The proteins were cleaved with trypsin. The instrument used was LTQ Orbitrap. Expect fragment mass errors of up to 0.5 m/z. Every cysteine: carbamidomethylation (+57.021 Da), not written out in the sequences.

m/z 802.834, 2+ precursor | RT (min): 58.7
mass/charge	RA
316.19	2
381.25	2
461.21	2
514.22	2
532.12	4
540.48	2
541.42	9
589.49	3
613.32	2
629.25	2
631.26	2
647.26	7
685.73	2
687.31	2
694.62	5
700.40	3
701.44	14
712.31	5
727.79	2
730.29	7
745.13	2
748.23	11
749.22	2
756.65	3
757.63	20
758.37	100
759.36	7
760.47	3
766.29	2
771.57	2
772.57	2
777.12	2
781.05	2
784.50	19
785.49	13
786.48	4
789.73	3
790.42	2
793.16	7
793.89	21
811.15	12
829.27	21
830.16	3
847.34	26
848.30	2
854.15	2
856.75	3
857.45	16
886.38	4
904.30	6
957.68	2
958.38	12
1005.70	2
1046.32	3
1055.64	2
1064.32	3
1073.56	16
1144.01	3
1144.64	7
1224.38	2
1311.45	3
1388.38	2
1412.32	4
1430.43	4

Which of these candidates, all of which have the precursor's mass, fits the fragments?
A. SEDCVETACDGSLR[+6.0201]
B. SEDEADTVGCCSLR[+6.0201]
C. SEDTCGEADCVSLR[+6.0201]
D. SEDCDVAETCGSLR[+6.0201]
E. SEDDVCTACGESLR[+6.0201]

The answer is B. Matching b and y ions: 7 for A, 19 for B, 6 for C, 7 for D and 7 for E.

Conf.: 0.99
Fragment ions: y3 at 381.25, b4 at 461.21, b5-H2O at 514.22, b5 at 532.12, y4 at 541.42, b6-H2O at 629.25, b6 at 647.26, y5 at 701.44, b7-H2O at 730.29, b7 at 748.23, b7 isotope at 749.22, y6 at 758.37, parent-H2O++ at 793.89, b8-H2O at 829.27, b8-H2O isotope at 830.16, b8 at 847.34, b8 isotope at 848.30, y7 at 857.45, b9-H2O at 886.38, b9 at 904.30, y8 at 958.38, b10-H2O at 1046.32, b10 at 1064.32, y9 at 1073.56, y10 at 1144.64, b11 at 1224.38, b12 at 1311.45